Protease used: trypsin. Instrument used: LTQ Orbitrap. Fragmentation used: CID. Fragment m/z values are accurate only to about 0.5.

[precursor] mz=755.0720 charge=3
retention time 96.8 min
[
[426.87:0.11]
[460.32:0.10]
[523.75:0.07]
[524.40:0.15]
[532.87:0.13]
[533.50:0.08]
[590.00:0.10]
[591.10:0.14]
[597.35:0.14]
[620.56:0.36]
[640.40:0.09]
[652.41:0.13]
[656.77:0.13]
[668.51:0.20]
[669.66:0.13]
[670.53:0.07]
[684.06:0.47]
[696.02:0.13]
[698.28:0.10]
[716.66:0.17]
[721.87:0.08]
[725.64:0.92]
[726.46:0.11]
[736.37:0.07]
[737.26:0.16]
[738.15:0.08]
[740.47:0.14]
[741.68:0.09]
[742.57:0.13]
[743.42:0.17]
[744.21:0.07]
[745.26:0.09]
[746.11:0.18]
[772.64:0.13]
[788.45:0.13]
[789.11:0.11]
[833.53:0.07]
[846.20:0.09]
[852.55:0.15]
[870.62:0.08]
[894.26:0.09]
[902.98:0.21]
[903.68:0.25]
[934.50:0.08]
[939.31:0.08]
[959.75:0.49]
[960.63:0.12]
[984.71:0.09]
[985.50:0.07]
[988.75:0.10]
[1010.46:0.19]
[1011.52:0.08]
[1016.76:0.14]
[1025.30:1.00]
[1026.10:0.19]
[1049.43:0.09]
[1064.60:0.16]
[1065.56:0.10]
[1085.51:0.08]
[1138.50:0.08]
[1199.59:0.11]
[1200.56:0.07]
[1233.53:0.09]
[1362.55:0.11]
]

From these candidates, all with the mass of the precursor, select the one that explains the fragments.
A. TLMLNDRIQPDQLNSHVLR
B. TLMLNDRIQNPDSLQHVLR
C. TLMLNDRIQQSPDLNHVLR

It's B: TLMLNDRIQNPDSLQHVLR. A count of matched b and y ions gives 12 for A, 17 for B and 11 for C.

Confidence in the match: confident, 99%
Peak assignments: 426.87 y_7²⁺; 523.75 y_9-H2O²⁺; 524.40 y_4; 532.87 y_9²⁺; 590.00 y_10²⁺; 620.56 b_16-H2O³⁺; 652.41 y_5; 684.06 y_17³⁺; 788.45 y_13²⁺; 846.20 y_14²⁺; 852.55 y_7; 870.62 b_15²⁺; 902.98 y_15²⁺; 959.75 y_16²⁺; 988.75 b_17²⁺; 1025.30 y_17²⁺; 1064.60 y_9; 1065.56 y_9+i; 1085.51 b_9; 1199.59 b_10; 1200.56 b_10+i